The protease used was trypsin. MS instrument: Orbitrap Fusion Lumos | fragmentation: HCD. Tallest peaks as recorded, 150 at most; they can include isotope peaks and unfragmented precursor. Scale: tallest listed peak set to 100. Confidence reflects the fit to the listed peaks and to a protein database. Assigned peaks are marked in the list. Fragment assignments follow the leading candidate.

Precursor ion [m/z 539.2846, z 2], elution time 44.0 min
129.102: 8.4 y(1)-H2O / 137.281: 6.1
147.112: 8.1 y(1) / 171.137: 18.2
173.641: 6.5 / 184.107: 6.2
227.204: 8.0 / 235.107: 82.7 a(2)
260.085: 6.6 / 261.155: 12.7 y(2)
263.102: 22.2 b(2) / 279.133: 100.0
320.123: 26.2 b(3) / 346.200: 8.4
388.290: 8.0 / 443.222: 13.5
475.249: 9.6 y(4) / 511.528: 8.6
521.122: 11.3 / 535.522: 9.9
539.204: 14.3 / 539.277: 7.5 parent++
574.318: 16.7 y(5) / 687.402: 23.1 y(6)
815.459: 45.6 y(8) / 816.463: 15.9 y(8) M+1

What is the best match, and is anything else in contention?
DFGALVDVNK
Assignment confidence: 0.99

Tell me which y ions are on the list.
y1, y2, y4, y5, y6 and y8.

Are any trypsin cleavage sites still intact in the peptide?
No site was missed.